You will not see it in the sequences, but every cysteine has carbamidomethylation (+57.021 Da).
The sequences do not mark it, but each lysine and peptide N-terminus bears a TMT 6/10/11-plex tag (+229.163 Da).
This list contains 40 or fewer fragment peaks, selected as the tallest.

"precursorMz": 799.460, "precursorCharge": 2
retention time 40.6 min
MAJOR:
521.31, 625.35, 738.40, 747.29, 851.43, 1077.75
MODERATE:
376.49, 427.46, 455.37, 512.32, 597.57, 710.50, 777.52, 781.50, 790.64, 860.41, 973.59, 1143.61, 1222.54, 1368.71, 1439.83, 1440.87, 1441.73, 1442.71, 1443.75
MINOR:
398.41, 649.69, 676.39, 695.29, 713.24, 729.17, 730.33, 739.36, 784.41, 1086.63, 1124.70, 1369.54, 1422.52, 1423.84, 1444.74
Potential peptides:
1. PQGLILPESGTTR: 0.99
PTMs: only the fixed ones
Formula: C67[13C]4H121N18[15N]O22
Calculated monoisotopic mass: 1596.9038 Da
Cleavages seen: 7 of 12
Source protein: Docking protein 1 (Dok1, P97465)
Residues: 424-436
Taxon: Mus musculus
Neutral mass: 1596.905 Da
Stretches of unproven order: P1-Q2, P7-E8, S9-T12
Annotated peaks: 455.37: b2, 512.32: b3, 521.31: y5, 625.35: b4, 710.50: a5, 730.33: y7-NH3, 738.40: b5, 739.36: b5 M+1, 747.29: y7, 790.64: parent-H2O^2+, 851.43: b6, 860.41: y8, 973.59: y9, 1077.75: b8, 1086.63: y10, 1143.61: y11, 1423.84: b12

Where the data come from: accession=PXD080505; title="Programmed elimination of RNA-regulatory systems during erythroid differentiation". Organisms in this study: Homo sapiens and Mus musculus. Experimental condition: material: sorted blood reticulocytes; method: TMT multiplexed, SPS-MS3 with FAIMS; fraction: BPRP fraction 08. Proteolysis: trypsin. For these spectra the fragmentation method was CID. Fragment m/z values are accurate only to about 0.5.